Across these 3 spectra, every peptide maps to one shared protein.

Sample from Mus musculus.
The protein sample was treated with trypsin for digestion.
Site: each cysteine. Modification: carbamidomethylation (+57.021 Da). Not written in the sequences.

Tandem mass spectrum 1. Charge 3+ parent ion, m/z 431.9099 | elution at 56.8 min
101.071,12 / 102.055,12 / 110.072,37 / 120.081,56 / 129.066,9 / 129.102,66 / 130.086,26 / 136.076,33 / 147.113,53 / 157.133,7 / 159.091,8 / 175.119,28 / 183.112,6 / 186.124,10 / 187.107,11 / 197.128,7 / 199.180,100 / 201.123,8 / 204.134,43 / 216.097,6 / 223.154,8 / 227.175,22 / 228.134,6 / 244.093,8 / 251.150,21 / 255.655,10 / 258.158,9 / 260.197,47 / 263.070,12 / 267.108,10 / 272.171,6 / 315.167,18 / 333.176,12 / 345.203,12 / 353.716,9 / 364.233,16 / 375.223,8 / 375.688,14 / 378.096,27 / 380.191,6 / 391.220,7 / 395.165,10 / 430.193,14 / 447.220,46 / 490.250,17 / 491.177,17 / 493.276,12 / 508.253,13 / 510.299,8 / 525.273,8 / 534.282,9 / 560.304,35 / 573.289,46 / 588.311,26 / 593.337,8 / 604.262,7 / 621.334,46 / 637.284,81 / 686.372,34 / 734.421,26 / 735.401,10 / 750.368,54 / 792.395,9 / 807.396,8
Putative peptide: LLHEQIINEGK
Confidence in the match: near certain, 99%
Explained peaks:
101.071,12 <Imm-Q> / 102.055,12 <Imm-E> / 110.072,37 <Imm-H> / 120.081,56 <?> / 129.066,9 <?> / 129.102,66 <y1-18> / 130.086,26 <y1-17> / 136.076,33 <?> / 147.113,53 <y1> / 157.133,7 <?> / 159.091,8 <?> / 175.119,28 <?> / 183.112,6 <?> / 186.124,10 <y2-18> / 187.107,11 <y2-17> / 197.128,7 <?> / 199.180,100 <a2> / 201.123,8 <?> / 204.134,43 <y2> / 216.097,6 <?> / 223.154,8 <?> / 227.175,22 <b2> / 228.134,6 <?> / 244.093,8 <?> / 251.150,21 <?> / 255.655,10 <?> / 258.158,9 <?> / 260.197,47 <?> / 263.070,12 <?> / 267.108,10 <?> / 272.171,6 <?> / 315.167,18 <y3-18> / 333.176,12 <y3> / 345.203,12 <?> / 353.716,9 <?> / 364.233,16 <b3> / 375.223,8 <?> / 375.688,14 <?> / 378.096,27 <?> / 380.191,6 <internal LHE> / 391.220,7 <?> / 395.165,10 <internal HEQ> / 430.193,14 <y4-17> / 447.220,46 <y4> / 490.250,17 <?> / 491.177,17 <?> / 493.276,12 <b4> / 508.253,13 <internal LHEQ> / 510.299,8 <?> / 525.273,8 <y9-18^2> / 534.282,9 <y9^2> / 560.304,35 <y5> / 573.289,46 <?> / 588.311,26 <?> / 593.337,8 <a5> / 604.262,7 <?> / 621.334,46 <b5> / 637.284,81 <?> / 686.372,34 <?> / 734.421,26 <b6> / 735.401,10 <?> / 750.368,54 <?> / 792.395,9 <?> / 807.396,8 <?>
Apparently also in the isolation window: LLM(ox)DDLK, charge 2, m/z 432.23; its peaks: y2 (260.197) | y3 (375.223) | y4 (490.250) | b5 (604.262) | y5 (637.284) | y6 (750.368)

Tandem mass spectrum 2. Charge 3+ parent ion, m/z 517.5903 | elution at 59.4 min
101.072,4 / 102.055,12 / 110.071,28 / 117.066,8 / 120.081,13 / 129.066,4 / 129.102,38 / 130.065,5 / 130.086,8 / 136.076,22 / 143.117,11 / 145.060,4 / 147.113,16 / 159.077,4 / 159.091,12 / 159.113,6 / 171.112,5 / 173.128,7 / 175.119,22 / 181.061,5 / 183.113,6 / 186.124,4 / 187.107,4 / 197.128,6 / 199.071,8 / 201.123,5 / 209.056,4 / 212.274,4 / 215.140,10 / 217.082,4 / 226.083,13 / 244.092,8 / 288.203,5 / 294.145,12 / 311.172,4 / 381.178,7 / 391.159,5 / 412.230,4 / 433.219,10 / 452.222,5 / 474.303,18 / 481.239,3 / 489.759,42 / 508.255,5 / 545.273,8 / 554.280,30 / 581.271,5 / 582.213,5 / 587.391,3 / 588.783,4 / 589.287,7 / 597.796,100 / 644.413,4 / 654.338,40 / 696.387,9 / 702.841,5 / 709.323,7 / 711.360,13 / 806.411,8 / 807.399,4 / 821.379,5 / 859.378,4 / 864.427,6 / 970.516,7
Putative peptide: ENLSELRQENYR
Confidence in the match: near certain, 99%
Explained peaks:
101.072,4 <Imm-Q> / 102.055,12 <a1> / 110.071,28 <?> / 117.066,8 <?> / 120.081,13 <?> / 129.066,4 <?> / 129.102,38 <?> / 130.065,5 <?> / 130.086,8 <?> / 136.076,22 <Imm-Y> / 143.117,11 <?> / 145.060,4 <?> / 147.113,16 <?> / 159.077,4 <?> / 159.091,12 <?> / 159.113,6 <?> / 171.112,5 <?> / 173.128,7 <internal LS-28> / 175.119,22 <y1> / 181.061,5 <?> / 183.113,6 <internal LS-18> / 186.124,4 <?> / 187.107,4 <?> / 197.128,6 <?> / 199.071,8 <internal SE-18> / 201.123,5 <internal LS> / 209.056,4 <?> / 212.274,4 <?> / 215.140,10 <?> / 217.082,4 <internal SE> / 226.083,13 <b2-18> / 244.092,8 <b2> / 288.203,5 <?> / 294.145,12 <?> / 311.172,4 <?> / 381.178,7 <?> / 391.159,5 <?> / 412.230,4 <?> / 433.219,10 <y6^2> / 452.222,5 <y3> / 474.303,18 <?> / 481.239,3 <?> / 489.759,42 <y7^2> / 508.255,5 <?> / 545.273,8 <y8-18^2> / 554.280,30 <y8^2> / 581.271,5 <y4> / 582.213,5 <?> / 587.391,3 <?> / 588.783,4 <?> / 589.287,7 <y9-17^2> / 597.796,100 <y9^2> / 644.413,4 <?> / 654.338,40 <y10^2> / 696.387,9 <?> / 702.841,5 <y11-17^2> / 709.323,7 <y5> / 711.360,13 <y11^2> / 806.411,8 <?> / 807.399,4 <?> / 821.379,5 <?> / 859.378,4 <?> / 864.427,6 <?> / 970.516,7 <?>

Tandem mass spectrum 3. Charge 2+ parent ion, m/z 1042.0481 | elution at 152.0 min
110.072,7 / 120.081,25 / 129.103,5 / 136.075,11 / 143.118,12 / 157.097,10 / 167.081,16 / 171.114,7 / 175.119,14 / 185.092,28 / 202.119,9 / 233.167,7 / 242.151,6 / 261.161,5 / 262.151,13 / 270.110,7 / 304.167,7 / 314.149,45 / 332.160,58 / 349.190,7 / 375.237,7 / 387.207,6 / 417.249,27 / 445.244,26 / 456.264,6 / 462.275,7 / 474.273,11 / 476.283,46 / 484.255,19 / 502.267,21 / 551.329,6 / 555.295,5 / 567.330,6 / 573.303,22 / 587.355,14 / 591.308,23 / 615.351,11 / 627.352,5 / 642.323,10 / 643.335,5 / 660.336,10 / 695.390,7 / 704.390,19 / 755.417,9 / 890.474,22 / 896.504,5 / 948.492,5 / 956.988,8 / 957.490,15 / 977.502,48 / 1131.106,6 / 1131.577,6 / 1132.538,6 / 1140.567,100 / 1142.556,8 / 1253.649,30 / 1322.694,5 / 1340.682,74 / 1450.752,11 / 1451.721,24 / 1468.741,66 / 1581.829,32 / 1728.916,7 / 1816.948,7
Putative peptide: GLPSFIQSIYSWIDTLSR
Confidence in the match: near certain, 99%
Explained peaks:
110.072,7 <?> / 120.081,25 <Imm-F> / 129.103,5 <?> / 136.075,11 <Imm-Y> / 143.118,12 <a2> / 157.097,10 <internal PS-28> / 167.081,16 <internal PS-18> / 171.114,7 <b2> / 175.119,14 <y1> / 185.092,28 <internal PS> / 202.119,9 <?> / 233.167,7 <internal FI-28> / 242.151,6 <internal IQ> / 261.161,5 <internal FI> / 262.151,13 <y2> / 270.110,7 <?> / 304.167,7 <?> / 314.149,45 <internal PSF-18> / 332.160,58 <internal PSF> / 349.190,7 <?> / 375.237,7 <y3> / 387.207,6 <?> / 417.249,27 <?> / 445.244,26 <internal LPSF> / 456.264,6 <?> / 462.275,7 <?> / 474.273,11 <a5> / 476.283,46 <y4> / 484.255,19 <b5-18> / 502.267,21 <b5> / 551.329,6 <?> / 555.295,5 <?> / 567.330,6 <?> / 573.303,22 <y5-18> / 587.355,14 <a6> / 591.308,23 <y5> / 615.351,11 <b6> / 627.352,5 <?> / 642.323,10 <?> / 643.335,5 <?> / 660.336,10 <internal PSFIQS> / 695.390,7 <?> / 704.390,19 <y6> / 755.417,9 <?> / 890.474,22 <y7> / 896.504,5 <?> / 948.492,5 <y16-17^2> / 956.988,8 <y16^2> / 957.490,15 <y16^2 isotope> / 977.502,48 <y8> / 1131.106,6 <?> / 1131.577,6 <?> / 1132.538,6 <?> / 1140.567,100 <y9> / 1142.556,8 <?> / 1253.649,30 <y10> / 1322.694,5 <?> / 1340.682,74 <y11> / 1450.752,11 <y12-18> / 1451.721,24 <y12-17> / 1468.741,66 <y12> / 1581.829,32 <y13> / 1728.916,7 <y14> / 1816.948,7 <?>

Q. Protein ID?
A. Transmembrane channel-like protein 5 (Tmc5, Q32NZ6).

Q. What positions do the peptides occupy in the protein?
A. ENLSELRQENYR (557-568), GLPSFIQSIYSWIDTLSR (831-848), LLHEQIINEGK (896-906).

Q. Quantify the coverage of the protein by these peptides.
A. 41 of 967 residues (4%).